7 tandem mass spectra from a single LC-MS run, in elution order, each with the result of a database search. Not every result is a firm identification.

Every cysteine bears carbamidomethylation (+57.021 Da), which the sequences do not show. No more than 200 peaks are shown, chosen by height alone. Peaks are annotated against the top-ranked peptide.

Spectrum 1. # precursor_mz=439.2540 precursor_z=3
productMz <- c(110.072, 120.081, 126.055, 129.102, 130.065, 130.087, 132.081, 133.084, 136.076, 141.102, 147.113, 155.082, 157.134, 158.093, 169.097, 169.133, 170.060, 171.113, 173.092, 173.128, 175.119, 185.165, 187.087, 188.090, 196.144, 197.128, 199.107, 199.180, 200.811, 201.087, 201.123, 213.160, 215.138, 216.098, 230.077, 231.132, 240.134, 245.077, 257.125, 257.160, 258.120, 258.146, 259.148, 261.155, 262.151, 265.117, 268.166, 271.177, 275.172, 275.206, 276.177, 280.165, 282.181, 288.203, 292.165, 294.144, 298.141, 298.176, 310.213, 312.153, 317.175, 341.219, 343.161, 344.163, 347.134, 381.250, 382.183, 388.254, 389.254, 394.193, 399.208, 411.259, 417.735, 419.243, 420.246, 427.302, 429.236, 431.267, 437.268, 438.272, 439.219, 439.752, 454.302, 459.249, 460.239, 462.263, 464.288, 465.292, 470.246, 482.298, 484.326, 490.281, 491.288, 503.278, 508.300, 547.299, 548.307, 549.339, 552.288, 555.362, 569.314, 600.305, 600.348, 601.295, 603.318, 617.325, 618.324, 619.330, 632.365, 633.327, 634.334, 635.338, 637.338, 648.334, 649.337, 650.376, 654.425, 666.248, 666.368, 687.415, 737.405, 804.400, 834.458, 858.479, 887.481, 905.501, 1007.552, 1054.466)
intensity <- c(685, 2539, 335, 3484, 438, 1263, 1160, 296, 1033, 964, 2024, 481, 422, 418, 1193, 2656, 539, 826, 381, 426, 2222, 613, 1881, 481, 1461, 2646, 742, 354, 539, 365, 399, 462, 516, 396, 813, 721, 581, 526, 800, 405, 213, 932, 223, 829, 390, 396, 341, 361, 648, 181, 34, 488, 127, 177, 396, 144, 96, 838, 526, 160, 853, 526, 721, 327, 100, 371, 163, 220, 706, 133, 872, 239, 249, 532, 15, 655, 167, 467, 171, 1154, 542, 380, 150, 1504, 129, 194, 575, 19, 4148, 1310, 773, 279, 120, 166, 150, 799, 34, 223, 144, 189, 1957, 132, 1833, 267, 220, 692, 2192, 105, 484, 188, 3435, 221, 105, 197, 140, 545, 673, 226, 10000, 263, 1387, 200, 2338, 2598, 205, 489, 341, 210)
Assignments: 175.12 y1 +R, 262.15 y2 +S, 399.21 y3 +H, 470.25 y4 +A, 569.31 y5 +V, 666.37 y6 +P, 737.41 y7 +A, 834.46 y8 +P, 417.74 y8^2, 905.50 y9 +A, 199.11 b2 +TP, 298.18 b3 +V, 411.26 b4 +L, 482.30 b5 +A, 650.38 b7 +PA, 158.09 y1-17, 382.18 y3-17, 552.29 y5-17, 887.48 y9-18, 280.17 b3-18, 464.29 b5-18, 171.11 a2, 454.30 a5, 240.13 int. APA, 268.17 int. APV, 282.18 int. LAP, 310.21 int. PVL, 381.25 int. PVLA, 549.34 int. PVLAPA, 110.07 imm(H), 465.29 b5-18 13C
Putative IDs:
- TPVLAPAPVAHSR (confidence 99%)
Elemental formula: C59H98N18O16 | Intensity explained: 34% | Bond coverage: 11 of 12

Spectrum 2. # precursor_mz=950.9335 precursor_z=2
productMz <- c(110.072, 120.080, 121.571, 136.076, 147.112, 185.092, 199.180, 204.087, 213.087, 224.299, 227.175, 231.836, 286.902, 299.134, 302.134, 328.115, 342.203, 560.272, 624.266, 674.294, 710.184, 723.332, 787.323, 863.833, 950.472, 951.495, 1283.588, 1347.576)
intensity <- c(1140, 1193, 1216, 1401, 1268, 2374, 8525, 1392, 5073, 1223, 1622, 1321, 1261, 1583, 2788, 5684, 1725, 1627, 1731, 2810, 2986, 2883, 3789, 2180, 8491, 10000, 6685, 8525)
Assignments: 147.11 y1 +K, 624.27 y5, 787.32 y6 +Y, 1347.58 y11, 674.29 y11^2, 227.18 b2 +LI, 342.20 b3 +D, 723.33 y6-64, 1283.59 y11-64, 199.18 a2, 185.09 int. PS, 213.09 int. DP, 299.13 int. PSN, 328.12 int. DPD, 136.08 imm(Y)
Putative IDs:
- LIDPDPSNYVYNDTM(ox)K (confidence 90%)
Elemental formula: C83H125N19O30S | Intensity explained: 60% | Bond coverage: 6 of 15

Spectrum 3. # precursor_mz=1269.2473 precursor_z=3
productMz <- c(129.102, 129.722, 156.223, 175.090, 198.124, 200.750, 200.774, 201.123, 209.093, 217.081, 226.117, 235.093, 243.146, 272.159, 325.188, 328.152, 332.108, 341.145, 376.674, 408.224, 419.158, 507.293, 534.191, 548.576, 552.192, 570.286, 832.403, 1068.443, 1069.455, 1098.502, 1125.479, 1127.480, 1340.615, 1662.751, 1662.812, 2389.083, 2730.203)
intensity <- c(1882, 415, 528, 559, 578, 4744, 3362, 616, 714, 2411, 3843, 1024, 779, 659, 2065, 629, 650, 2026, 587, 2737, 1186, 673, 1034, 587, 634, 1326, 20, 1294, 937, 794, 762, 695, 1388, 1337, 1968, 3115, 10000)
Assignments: 235.09 y2 +TD, 552.19 y5 +AMD, 243.15 b2 +NK, 570.29 b5 +PTE, 1340.62 b12, 1662.81 b15 +PPQ, 2730.20 b25, 217.08 y2-18, 332.11 y3-18, 534.19 y5-18, 226.12 b2-17, 201.12 int. VT, 272.16 int. TVA, 325.19 int. PQV, 328.15 int. PTE, 341.15 int. PQD, 419.16 int. AMDT
Putative IDs:
- NKPTEPDVEDSKPPQPPSSEETPQDPQVTVAMDTD (confidence 60%)

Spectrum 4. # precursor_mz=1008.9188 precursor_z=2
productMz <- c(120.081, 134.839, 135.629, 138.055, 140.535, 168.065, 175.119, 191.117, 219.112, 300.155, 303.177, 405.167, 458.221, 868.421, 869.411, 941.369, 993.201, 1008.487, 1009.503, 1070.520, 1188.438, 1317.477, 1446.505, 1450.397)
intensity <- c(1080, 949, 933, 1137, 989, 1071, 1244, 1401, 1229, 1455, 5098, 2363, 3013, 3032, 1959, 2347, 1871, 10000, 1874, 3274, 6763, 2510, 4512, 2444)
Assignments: 175.12 y1 +R, 303.18 y2 +Q, 941.37 y7, 1188.44 y9 +SC, 1317.48 y10 +E, 1446.51 y11 +E, 458.22 b5, 300.16 int. ALD, 120.08 imm(F)
Putative IDs:
- SALDAIEESCSFCEDQR (confidence 90%)
Elemental formula: C80H125N23O34S2 | Intensity explained: 45% | Bond coverage: 7 of 16

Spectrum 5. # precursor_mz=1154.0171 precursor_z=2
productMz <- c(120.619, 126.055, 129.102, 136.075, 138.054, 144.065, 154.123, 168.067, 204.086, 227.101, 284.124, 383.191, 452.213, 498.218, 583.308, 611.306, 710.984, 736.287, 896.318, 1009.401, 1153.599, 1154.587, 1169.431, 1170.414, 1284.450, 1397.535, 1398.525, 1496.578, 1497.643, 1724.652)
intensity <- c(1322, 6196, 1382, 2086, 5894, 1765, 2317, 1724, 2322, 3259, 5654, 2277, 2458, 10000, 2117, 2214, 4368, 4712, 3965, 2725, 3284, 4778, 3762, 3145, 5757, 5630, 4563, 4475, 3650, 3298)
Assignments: 736.29 y6, 896.32 y7 +C, 1009.40 y8 +L, 1169.43 y9 +C, 1284.45 y10 +D, 1397.54 y11 +L, 583.31 b6, 129.10 y1-18, 284.12 int. PEG, 383.19 int. PEGV, 498.22 int. PEGVD
Putative IDs:
- ISPEGVDIVLDCLCGEECNK (confidence 90%)
Elemental formula: C94H155N25O36S3 | Intensity explained: 43% | Bond coverage: 7 of 19

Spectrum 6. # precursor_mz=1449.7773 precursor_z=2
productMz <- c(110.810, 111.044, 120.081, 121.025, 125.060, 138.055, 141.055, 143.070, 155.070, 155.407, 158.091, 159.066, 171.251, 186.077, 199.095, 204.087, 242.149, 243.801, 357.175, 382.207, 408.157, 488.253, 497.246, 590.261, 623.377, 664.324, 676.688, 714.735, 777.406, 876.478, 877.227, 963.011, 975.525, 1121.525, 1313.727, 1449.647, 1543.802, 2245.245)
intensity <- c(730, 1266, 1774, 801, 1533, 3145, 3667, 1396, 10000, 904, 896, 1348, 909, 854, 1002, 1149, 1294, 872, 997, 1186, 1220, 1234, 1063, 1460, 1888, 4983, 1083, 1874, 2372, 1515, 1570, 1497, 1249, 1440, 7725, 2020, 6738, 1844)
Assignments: 664.32 y7, 777.41 y8 +L, 876.48 y9 +V, 1313.73 y13, 242.15 b2 +LQ, 357.18 b3 +D, 120.08 imm(F)
Putative IDs:
- LQDVFNTVGADAIQLPQIVVLGTQSSGK (confidence 60%)

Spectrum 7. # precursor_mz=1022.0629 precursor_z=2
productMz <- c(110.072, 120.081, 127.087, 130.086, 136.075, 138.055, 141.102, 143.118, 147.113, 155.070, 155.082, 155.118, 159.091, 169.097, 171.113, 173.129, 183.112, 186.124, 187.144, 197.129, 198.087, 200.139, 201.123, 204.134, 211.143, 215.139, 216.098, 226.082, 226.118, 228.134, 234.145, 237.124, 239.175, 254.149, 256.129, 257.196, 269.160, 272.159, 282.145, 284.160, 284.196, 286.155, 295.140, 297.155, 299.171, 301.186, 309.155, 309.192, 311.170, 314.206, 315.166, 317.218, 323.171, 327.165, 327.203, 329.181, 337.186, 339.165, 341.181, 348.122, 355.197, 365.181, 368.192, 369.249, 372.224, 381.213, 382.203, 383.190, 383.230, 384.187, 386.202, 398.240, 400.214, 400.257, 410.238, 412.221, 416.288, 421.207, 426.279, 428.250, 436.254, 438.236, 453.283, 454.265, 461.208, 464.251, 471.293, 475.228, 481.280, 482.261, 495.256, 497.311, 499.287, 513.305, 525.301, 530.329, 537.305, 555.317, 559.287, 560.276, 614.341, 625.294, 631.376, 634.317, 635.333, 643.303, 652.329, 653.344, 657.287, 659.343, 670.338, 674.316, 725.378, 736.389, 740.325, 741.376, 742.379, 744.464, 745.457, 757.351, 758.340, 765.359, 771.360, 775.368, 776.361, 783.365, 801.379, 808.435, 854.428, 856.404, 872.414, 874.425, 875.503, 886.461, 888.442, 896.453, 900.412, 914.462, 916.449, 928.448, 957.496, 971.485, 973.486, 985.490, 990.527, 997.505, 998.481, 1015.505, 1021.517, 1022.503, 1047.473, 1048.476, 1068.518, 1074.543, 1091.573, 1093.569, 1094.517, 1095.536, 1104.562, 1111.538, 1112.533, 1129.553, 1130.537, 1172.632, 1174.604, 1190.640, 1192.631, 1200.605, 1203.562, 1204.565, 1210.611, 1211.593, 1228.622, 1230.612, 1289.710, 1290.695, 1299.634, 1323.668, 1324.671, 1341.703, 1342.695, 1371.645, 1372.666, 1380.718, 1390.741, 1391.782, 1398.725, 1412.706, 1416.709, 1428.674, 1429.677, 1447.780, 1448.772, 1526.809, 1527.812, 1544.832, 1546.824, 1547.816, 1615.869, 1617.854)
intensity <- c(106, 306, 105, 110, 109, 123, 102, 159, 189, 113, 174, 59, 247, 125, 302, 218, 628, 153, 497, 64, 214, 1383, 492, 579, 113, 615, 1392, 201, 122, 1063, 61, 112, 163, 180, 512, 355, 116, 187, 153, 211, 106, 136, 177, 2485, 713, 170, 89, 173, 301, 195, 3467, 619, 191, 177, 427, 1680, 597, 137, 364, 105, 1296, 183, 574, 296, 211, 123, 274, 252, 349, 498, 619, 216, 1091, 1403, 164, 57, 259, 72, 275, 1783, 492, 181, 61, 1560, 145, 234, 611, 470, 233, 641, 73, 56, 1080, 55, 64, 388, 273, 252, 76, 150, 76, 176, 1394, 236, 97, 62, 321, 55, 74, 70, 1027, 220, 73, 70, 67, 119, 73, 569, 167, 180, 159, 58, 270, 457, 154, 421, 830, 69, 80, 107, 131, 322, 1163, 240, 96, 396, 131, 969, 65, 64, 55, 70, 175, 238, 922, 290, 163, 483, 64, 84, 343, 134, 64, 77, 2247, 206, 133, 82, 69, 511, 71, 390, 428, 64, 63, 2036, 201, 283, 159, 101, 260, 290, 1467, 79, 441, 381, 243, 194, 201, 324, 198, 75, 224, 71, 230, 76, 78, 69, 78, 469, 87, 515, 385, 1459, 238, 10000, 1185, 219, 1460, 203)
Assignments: 147.11 y1 +K, 204.13 y2 +G, 317.22 y3 +L, 416.29 y4 +V, 530.33 y5 +N, 631.38 y6 +T, 744.46 y7 +I, 875.50 y8 +M, 990.53 y9 +D, 1091.57 y10 +T, 1190.64 y11 +V, 1289.71 y12 +V, 1447.78 y14 +GT, 1544.83 y15 +P, 1615.87 y16 +A, 808.44 y16^2, 201.12 b2 +VT, 315.17 b3 +N, 428.25 b4 +I, 499.29 b5 +A, 130.09 y1-17, 186.12 y2-18, 513.31 y5-17, 1074.54 y10-17, 1172.63 y11-18, 1526.81 y15-18, 183.11 b2-18, 297.16 b3-18, 410.24 b4-18, 481.28 b5-18, 482.26 b5-17, 173.13 a2, 400.26 a4, 471.29 a5, 127.09 int. PG-28, 141.10 int. AP-28, 143.12 int. LG-28, 155.08 int. PG, 169.10 int. AP, 171.11 int. LG, 187.14 int. IT-28, 197.13 int. IT-18, 198.09 int. TN-18, 200.14 int. NI-28, 215.14 int. IT, 216.10 int. TN, 226.12 int. APG, 228.13 int. NI, 256.13 int. PGT, 299.17 int. NIA, 311.17 int. TNI-18, 327.17 int. APGT, 327.20 int. NVL, 329.18 int. TNI, 348.12 int. TDM, 355.20 int. PGTV, 454.27 int. PGTVV, 461.21 int. TDMI, 1448.77 y14 13C, 1527.81 y15-18 13C
Putative IDs:
- VTNIAPGTVVTDMITNVLGK (confidence 99%)
Elemental formula: C89H155N23O29S | Intensity explained: 62% | Bond coverage: 17 of 19

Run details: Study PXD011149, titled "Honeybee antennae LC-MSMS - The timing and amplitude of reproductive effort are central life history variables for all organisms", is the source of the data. The specimen is from Apis mellifera. The protease used was trypsin. Data acquired on Q Exactive.